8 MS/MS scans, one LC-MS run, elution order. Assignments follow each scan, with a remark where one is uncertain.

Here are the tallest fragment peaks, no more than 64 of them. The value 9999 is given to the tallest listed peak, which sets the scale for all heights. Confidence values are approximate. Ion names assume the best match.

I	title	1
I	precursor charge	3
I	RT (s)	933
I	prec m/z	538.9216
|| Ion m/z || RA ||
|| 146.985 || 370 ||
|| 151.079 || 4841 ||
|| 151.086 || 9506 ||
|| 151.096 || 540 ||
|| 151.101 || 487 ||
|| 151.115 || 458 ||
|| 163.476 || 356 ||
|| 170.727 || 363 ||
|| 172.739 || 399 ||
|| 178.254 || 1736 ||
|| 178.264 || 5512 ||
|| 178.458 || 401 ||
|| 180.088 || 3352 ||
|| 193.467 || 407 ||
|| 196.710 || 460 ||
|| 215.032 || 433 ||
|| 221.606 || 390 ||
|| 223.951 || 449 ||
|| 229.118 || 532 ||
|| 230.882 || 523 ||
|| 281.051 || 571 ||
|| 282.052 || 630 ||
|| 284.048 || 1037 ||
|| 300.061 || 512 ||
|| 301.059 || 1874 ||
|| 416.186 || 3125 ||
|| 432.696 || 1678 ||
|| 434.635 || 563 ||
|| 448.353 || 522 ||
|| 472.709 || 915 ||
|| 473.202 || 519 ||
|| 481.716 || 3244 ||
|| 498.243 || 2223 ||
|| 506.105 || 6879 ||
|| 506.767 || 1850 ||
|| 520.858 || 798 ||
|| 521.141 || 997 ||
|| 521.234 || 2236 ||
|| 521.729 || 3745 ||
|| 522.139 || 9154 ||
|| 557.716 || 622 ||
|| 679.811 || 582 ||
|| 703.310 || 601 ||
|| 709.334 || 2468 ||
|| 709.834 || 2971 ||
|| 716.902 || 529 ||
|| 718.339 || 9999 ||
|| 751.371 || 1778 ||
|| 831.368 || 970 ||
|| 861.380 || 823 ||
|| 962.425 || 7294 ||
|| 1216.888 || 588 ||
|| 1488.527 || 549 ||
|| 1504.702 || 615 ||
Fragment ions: no assignments
Candidates, best first: unassigned

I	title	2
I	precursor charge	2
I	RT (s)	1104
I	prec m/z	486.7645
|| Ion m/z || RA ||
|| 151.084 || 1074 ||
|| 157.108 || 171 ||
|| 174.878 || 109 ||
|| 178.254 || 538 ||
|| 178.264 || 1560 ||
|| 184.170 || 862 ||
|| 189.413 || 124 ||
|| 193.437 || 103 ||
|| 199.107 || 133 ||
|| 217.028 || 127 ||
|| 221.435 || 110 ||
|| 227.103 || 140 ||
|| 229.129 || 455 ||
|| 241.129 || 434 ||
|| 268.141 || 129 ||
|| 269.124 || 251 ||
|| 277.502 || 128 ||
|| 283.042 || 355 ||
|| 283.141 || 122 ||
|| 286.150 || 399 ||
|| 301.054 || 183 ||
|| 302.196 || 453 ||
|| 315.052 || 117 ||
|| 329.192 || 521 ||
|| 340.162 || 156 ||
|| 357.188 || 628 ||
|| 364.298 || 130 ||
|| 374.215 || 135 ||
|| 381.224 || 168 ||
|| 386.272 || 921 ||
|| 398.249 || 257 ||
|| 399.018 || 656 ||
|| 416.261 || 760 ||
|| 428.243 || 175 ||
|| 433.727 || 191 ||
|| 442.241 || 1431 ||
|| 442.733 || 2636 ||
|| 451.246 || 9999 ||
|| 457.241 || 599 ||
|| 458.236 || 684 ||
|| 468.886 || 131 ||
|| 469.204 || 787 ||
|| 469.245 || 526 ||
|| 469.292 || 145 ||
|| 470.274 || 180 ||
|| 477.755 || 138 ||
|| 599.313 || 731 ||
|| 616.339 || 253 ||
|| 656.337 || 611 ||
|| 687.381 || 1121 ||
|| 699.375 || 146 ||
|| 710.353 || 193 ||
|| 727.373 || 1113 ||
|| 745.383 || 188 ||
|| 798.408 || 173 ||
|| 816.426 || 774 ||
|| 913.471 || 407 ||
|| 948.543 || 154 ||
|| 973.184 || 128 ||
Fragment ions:
y2-NH3: 229.129
b2-H2O: 268.141
b2-NH3: 269.124
b2: 286.150
a3: 329.192
b3-NH3: 340.162
b3: 357.188
y4: 374.215
internal-LGAR: 398.249
b8-NH3(2+): 433.727
b8(2+): 442.241
b4-NH3: 469.204
y5-NH3: 470.274
parent-H2O(2+): 477.755
b5: 599.313
y6: 616.339
b6: 656.337
y7: 687.381
a7: 699.375
b7-NH3: 710.353
b7: 727.373
y8-H2O: 798.408
y8: 816.426
Candidates, best first:
1) REAELGARA, almost certain
Monoisotopic mass: 971.5148 Da
Error: -0.4 ppm
Matched intensity: 30%

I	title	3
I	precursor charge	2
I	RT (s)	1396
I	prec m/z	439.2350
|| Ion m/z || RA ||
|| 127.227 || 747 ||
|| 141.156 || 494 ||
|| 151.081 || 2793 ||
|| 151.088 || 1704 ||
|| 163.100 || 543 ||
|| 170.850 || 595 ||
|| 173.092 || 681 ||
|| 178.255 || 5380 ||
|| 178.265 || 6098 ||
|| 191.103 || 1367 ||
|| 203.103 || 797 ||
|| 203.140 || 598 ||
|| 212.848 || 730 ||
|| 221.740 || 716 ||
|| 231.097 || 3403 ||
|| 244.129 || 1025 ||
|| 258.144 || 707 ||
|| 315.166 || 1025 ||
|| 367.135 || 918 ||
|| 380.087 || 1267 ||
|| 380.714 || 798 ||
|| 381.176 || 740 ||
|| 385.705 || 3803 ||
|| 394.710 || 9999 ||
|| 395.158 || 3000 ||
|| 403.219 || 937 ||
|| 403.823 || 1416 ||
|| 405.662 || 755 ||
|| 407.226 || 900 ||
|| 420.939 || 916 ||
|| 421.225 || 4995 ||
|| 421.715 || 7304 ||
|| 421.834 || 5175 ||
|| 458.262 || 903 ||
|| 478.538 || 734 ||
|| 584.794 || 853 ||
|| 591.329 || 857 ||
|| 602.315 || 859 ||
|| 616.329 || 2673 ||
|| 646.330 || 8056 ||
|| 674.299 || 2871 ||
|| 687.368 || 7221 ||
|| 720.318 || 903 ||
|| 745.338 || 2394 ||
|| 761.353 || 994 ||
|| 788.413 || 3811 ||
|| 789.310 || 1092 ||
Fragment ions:
y2-H2O: 173.092
y2: 191.103
y3-H2O: 244.129
b2: 258.144
y4-H2O: 315.166
b8-H2O(2+): 385.705
b8(2+): 394.710
b4: 458.262
y7-H2O: 602.315
b6: 616.329
b7: 687.368
b8: 788.413
Candidates, best first:
1) KESLSAATA, highly likely
Monoisotopic mass: 876.4553 Da
Error: +0.2 ppm
Matched intensity: 32%
Protein: Intermembrane lipid transfer protein VPS13C (VPS13C, Q709C8)
Organism: Homo sapiens

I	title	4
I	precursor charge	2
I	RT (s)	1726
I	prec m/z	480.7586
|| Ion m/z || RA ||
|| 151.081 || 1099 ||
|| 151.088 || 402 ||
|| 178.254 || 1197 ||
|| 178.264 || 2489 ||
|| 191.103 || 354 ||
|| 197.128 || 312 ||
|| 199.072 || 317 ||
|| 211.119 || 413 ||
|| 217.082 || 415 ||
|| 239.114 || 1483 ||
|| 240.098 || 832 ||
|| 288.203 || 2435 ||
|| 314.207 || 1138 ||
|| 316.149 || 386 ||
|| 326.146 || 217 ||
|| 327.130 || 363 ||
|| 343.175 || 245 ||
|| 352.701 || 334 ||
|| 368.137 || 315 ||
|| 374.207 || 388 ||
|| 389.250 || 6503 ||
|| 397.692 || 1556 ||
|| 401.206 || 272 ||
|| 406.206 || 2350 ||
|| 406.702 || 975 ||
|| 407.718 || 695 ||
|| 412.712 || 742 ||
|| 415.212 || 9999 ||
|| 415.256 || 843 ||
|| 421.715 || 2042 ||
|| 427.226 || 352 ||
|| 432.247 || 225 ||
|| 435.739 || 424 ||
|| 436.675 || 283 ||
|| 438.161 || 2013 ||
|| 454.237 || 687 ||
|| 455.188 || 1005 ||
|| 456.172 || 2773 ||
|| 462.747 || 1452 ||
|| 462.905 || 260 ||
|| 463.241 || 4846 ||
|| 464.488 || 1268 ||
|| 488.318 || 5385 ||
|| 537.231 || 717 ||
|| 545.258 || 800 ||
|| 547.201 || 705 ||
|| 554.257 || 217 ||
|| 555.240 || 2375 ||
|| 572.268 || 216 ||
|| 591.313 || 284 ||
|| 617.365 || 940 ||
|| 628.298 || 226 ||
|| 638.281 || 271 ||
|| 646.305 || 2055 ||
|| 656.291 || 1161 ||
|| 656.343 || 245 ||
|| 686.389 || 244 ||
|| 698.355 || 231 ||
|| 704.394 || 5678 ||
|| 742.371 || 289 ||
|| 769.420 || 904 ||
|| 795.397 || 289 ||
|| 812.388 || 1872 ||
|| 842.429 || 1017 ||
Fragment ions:
internal-SE-H2O: 199.072
internal-SE: 217.082
b2-H2O: 239.114
b2-NH3: 240.098
y2: 288.203
internal-SEV: 316.149
b3-H2O: 326.146
b3-NH3: 327.130
y6(2+): 352.701
y3: 389.250
b7-H2O(2+): 406.206
b7-NH3(2+): 406.702
b7(2+): 415.212
b4-H2O: 455.188
b4-NH3: 456.172
y4: 488.318
b5-H2O: 554.257
b5-NH3: 555.240
b5: 572.268
y5: 617.365
b6-NH3: 656.291
y6-H2O: 686.389
y6: 704.394
b7-NH3: 812.388
Candidates, best first:
1) QQSEVTRI, almost certain
Monoisotopic mass: 959.5036 Da
Error: -1.0 ppm
Matched intensity: 59%
Protein: SH3 domain-binding glutamic acid-rich-like protein 3 (SH3BGRL3, Q9H299)
Organism: Homo sapiens

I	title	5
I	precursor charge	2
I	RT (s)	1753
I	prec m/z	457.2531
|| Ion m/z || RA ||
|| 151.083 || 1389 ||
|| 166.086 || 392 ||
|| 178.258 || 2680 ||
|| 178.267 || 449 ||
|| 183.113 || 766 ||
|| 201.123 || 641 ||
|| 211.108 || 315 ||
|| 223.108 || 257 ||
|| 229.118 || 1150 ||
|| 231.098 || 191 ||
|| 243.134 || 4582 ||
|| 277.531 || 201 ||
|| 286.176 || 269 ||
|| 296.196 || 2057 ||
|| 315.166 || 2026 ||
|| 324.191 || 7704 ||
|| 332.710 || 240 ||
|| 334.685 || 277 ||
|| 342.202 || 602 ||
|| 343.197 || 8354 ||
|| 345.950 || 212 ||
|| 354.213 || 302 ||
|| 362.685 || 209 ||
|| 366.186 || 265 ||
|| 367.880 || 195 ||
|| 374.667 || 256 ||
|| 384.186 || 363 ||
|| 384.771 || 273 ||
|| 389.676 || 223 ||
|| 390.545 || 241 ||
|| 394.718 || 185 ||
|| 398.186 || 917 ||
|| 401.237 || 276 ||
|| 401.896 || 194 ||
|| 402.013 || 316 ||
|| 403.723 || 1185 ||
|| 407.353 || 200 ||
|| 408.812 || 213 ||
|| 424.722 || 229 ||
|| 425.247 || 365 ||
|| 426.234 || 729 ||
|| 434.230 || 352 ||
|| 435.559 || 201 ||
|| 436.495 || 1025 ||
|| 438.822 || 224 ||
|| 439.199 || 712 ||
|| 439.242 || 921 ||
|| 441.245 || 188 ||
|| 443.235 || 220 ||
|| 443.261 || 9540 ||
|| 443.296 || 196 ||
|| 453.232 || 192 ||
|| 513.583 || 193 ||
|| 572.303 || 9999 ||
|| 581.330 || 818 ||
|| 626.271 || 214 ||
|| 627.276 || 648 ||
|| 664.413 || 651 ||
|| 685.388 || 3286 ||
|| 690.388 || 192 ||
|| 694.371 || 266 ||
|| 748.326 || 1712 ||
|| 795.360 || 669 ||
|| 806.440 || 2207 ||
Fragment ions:
a2: 201.123
b2-H2O: 211.108
b2: 229.118
internal-IE: 243.134
y3: 315.166
b3-H2O: 324.191
y6-NH3(2+): 334.685
b3: 342.202
y6(2+): 343.197
internal-KPQ: 354.213
b7-H2O(2+): 403.723
y4-H2O: 425.247
y4-NH3: 426.234
y4: 443.261
b4-H2O: 453.232
y5: 572.303
b5-H2O: 581.330
y6: 685.388
b7-H2O: 806.440
Candidates, best first:
1) EVIEKPQA, highly likely
Monoisotopic mass: 912.4916 Da
Error: +0.0 ppm
Matched intensity: 71%
Protein: ATP synthase peripheral stalk subunit F6, mitochondrial (ATP5PF, P18859)
Organism: Homo sapiens

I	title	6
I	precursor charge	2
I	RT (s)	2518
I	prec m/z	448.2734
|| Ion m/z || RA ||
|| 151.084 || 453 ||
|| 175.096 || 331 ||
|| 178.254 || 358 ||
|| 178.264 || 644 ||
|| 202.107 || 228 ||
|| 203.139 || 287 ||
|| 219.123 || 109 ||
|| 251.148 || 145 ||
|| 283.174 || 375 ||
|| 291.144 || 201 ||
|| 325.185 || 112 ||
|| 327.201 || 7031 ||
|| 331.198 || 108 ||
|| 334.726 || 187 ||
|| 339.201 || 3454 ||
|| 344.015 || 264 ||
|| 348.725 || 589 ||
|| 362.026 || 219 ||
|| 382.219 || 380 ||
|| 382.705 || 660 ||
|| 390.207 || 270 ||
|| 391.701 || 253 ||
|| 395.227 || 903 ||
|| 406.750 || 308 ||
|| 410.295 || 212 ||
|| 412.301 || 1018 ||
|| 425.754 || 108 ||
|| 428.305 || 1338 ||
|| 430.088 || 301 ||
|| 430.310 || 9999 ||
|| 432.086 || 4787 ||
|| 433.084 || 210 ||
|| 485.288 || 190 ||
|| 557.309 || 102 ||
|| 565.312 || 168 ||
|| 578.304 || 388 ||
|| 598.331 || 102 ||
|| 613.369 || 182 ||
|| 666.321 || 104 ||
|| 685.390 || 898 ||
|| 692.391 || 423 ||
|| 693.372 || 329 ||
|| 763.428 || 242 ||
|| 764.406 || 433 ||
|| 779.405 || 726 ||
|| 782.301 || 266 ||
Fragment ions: no assignments
Candidates, best first: unidentified

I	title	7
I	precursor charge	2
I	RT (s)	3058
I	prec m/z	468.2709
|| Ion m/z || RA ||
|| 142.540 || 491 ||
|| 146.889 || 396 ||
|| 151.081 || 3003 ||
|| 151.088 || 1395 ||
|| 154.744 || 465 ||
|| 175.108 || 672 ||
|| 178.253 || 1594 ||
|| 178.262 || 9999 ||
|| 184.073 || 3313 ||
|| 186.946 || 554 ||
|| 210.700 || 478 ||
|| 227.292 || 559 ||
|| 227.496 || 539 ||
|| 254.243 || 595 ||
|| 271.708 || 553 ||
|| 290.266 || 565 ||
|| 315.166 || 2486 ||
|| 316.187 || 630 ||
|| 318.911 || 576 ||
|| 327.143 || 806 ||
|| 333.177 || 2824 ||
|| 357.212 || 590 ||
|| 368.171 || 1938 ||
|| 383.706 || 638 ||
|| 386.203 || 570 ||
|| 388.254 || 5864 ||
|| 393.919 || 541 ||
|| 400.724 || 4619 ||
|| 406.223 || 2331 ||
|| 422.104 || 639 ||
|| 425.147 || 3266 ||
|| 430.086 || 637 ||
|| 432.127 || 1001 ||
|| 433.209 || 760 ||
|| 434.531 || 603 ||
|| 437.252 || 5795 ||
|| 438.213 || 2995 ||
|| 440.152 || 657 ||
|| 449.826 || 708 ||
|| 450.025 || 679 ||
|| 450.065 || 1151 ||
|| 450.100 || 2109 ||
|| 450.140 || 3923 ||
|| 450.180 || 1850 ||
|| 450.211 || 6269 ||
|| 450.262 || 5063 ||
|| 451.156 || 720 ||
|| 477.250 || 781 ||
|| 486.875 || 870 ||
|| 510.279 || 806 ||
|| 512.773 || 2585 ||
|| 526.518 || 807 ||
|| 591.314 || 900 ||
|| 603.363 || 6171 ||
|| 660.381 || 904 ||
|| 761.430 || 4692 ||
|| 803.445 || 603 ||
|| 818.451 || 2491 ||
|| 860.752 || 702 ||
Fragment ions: no assignments
Candidates, best first: none found
Several fragments fit a peptide of similar m/z: RLYGLGTGV (2+, m/z 468.27): y2 175.108, y4 333.177, b5 603.363, b6 660.381, b7 761.430, b8 818.451

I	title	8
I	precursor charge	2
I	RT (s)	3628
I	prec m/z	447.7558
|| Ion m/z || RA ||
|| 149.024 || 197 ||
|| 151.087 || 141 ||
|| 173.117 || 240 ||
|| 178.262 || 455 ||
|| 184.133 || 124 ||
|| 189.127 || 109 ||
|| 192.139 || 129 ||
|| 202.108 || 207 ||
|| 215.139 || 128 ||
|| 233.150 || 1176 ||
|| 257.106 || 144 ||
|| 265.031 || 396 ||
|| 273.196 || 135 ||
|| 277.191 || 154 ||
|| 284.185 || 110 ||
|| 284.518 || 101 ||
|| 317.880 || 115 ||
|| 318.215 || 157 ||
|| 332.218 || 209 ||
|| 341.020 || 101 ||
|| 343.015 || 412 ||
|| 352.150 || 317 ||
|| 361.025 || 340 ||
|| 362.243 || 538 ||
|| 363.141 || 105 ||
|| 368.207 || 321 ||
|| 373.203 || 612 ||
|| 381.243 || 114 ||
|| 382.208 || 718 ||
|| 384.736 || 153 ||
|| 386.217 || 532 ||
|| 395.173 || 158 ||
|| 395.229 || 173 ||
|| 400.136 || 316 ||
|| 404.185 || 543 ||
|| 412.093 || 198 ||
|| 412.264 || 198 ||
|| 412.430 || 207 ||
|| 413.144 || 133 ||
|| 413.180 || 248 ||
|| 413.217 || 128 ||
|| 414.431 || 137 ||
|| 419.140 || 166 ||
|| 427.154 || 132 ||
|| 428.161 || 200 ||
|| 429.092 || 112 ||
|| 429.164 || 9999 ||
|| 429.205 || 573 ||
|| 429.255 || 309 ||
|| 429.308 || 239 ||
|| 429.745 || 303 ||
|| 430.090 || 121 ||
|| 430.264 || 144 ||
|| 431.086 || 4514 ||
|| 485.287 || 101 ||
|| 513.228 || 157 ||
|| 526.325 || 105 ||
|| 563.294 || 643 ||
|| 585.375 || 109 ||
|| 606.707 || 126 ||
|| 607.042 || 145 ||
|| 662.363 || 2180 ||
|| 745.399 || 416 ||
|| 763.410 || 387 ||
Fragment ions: no assignments
Candidates, best first: unidentified

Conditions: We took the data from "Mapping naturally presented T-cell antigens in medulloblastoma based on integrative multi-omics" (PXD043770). Species: Homo sapiens. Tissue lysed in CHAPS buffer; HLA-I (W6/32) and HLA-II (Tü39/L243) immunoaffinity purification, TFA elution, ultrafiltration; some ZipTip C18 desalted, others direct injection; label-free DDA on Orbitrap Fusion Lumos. Conditions of this sample: material: brain tumor tissue; clinical group: medulloblastoma; extract: HLA class I immunoprecipitation (W6/32). Enzyme: none (no digestion step). Instrument = Orbitrap Fusion Lumos; fragmentation = CID.